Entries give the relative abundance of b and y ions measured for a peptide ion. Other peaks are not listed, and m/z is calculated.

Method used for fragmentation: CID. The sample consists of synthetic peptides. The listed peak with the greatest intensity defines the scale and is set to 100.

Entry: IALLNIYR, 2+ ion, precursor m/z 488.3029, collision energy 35
175.119	6	y1
185.128	39	b2
298.213	37	b3
338.182	31	y2
339.700	1	y5++
396.242	45	y6++
411.297	18	b4
431.761	3	y7++
451.266	15	y3
525.340	6	b5
565.309	85	y4
638.424	7	b6
678.393	61	y5
791.477	100	y6
801.487	3	b7
862.515	16	y7

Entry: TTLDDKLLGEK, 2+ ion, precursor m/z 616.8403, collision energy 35
203.103	9	b2
276.155	4	y2
333.177	19	y3
344.224	3	y6++
401.737	13	y7++
431.214	8	b4
446.261	16	y4
450.755	1	b8++
459.251	5	y8++
479.266	2	b9++
515.793	100	y9++
546.241	13	b5
559.345	28	y5
566.316	32	y10++
674.336	4	b6
687.440	43	y6
787.420	10	b7
802.467	28	y7
900.504	14	b8
917.494	57	y8
957.525	4	b9
1030.578	48	y9
1086.568	11	b10

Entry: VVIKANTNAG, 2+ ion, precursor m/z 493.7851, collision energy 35
147.076	2	y2
199.144	20	b2
261.119	2	y3
312.228	5	b3
362.167	4	y4
394.717	4	y8++
420.751	21	b8++
440.323	6	b4
444.251	1	y9++
456.269	100	b9++
476.210	20	y5
511.360	4	b5
547.247	4	y6
625.403	7	b6
675.342	7	y7
726.451	4	b7
788.426	47	y8
840.494	14	b8

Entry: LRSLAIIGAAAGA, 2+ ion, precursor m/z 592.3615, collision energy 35
218.114	9	y3
270.192	2	b2
289.151	7	y4
327.719	4	b6++
357.224	1	b3
360.188	2	y5
384.261	3	b7++
412.771	3	b8++
417.209	17	y6
448.290	12	b9++
470.309	13	b4
483.808	95	b10++
519.327	100	b11++
530.293	26	y7
535.819	10	y12++
541.346	9	b5
547.838	100	b12++
643.377	5	y8
654.430	26	b6
714.414	1	y9
767.514	47	b7
824.535	6	b8
827.499	1	y10
895.572	32	b9
966.609	34	b10
1037.647	6	b11
1070.632	2	y12

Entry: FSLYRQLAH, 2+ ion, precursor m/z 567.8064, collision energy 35
227.114	10	y2
235.108	4	b2
340.198	3	y3
348.192	1	b3
394.214	3	y6++
398.211	2	b6++
450.756	21	y7++
454.753	3	b7++
468.257	6	y4
494.272	14	y8++
511.255	5	b4
624.358	7	y5
667.356	7	b5
787.421	12	y6
795.415	5	b6
900.505	6	y7
908.499	25	b7
979.536	100	b8
987.537	2	y8

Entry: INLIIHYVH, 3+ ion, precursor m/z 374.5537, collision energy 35
156.077	3	y1
228.134	19	b2
278.137	3	y4++
334.679	27	y5++
341.218	6	b3
352.726	2	b6++
391.221	15	y6++
418.208	4	y3
447.763	100	y7++
454.302	2	b4
504.785	95	y8++
555.267	6	y4
668.352	9	y5
781.436	3	y6

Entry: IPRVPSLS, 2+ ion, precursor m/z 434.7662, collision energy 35
211.144	2	b2
219.134	9	y2
306.166	1	y3
325.703	15	b6++
367.245	12	b3
378.224	54	y7++
382.245	100	b7++
403.219	25	y4
466.314	18	b4
502.287	8	y5
563.366	2	b5
650.398	61	b6
658.388	8	y6
755.441	23	y7
763.482	40	b7

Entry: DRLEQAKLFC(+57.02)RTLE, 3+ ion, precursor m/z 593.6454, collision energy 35
261.145	5	y2
272.135	3	b2
321.664	2	b5++
339.666	2	y5++
357.182	3	b6++
385.219	3	b3
413.200	5	y6++
421.230	2	b7++
469.742	11	y7++
477.772	58	b8++
514.262	18	b4
518.293	9	y4
533.789	15	y8++
551.306	12	b9++
569.308	3	y9++
633.337	6	y10++
642.321	23	b5
678.324	52	y5
697.858	5	y11++
709.372	8	b11++
713.358	68	b6
754.401	12	y12++
759.896	12	b12++
816.438	26	b13++
825.392	100	y6
841.453	40	b7
938.476	60	y7
954.537	2	b8
1066.571	3	y8

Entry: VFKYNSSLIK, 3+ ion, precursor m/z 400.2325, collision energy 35
147.113	1	y1
247.144	3	b2
373.281	2	y3
460.313	3	y4
476.777	21	y8++
547.345	2	y5
550.311	100	y9++
824.451	3	y7

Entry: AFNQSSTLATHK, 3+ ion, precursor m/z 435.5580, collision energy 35
219.113	9	b2
422.730	2	y8++
456.257	2	y4
486.759	3	y9++
543.781	100	y10++
617.315	11	y11++
844.452	2	y8

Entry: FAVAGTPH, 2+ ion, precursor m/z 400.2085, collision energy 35
156.077	1	y1
219.113	73	b2
253.130	5	y2
291.156	27	y6++
318.181	47	b3
326.674	8	y7++
354.177	5	y3
389.218	43	b4
411.199	40	y4
446.240	3	b5
482.236	82	y5
547.287	1	b6
581.304	100	y6
652.341	5	y7

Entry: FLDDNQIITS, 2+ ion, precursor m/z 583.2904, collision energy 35
207.098	37	y2
261.160	7	b2
320.182	13	y3
376.187	4	b3
433.266	17	y4
491.214	7	b4
561.324	17	y5
605.257	7	b5
733.315	24	b6
846.399	37	b7
905.421	4	y8
959.483	100	b8
1060.531	11	b9

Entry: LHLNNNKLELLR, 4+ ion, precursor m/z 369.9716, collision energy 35
175.119	12	y1
201.147	21	y3++
239.642	7	b4++
251.150	7	b2
265.668	3	y4++
288.203	76	y2
295.855	9	y7+++
296.664	12	b5++
316.519	5	b8+++
322.211	9	y5++
333.870	14	y8+++
353.685	48	b6++
359.533	36	b9+++
364.234	3	b3
386.258	21	y6++
397.228	5	b10+++
401.287	59	y3
409.579	7	y10+++
417.733	21	b7++
434.922	3	b11+++
443.279	33	y7++
455.265	3	y11+++
474.275	40	b8++
478.277	7	b4
500.301	9	y8++
530.330	48	y4
538.796	100	b9++
592.320	3	b5
595.338	9	b10++

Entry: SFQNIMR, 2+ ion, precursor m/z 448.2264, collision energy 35
175.119	12	y1
235.108	30	b2
306.159	21	y2
331.176	30	y5++
363.166	9	b3
404.710	9	y6++
419.243	19	y3
477.209	3	b4
533.286	36	y4
590.293	12	b5
661.345	100	y5
721.334	9	b6